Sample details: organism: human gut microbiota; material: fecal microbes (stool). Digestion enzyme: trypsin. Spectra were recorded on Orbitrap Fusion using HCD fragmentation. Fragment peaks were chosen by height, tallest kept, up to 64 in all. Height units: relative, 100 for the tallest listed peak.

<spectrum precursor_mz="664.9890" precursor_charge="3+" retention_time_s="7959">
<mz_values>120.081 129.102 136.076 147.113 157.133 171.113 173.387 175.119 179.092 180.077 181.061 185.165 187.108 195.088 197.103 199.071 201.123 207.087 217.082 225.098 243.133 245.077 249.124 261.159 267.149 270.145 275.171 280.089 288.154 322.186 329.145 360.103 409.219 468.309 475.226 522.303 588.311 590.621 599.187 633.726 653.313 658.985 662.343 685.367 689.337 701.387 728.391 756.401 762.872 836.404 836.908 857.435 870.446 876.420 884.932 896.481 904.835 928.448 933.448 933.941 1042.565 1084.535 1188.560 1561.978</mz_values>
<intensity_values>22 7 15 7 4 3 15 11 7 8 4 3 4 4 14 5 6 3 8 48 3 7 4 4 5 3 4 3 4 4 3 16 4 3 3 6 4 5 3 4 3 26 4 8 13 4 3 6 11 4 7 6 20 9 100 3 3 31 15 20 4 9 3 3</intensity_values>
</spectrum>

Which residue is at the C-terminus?
R, arginine.

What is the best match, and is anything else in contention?
HSPFFSNYRPQFYFR (confidence 0.99)

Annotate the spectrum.
175.119 is y1, 322.186 is y2, 857.435 is y6, 689.337 is y10(2+), 762.872 is y11(2+), 884.932 is y13(2+), 928.448 is y14(2+), 225.098 is b2, 876.420 is y13-17(2+), 207.087 is b2-18, 197.103 is a2, 658.985 is parent-18(3+), 120.081 is F immonium, 136.076 is Y immonium

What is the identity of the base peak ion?
The annotation at m/z 884.932 is y13(2+), which stands for the last 13 residues (PFFSNYRPQFYFR), charge 2+.

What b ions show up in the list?
b2.

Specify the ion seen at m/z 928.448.
Identity of m/z 928.448: y14(2+) - the last 14 residues (SPFFSNYRPQFYFR), charge 2+.

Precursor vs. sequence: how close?
Referenced to the computed m/z of 664.9883, the error is +1.0 ppm.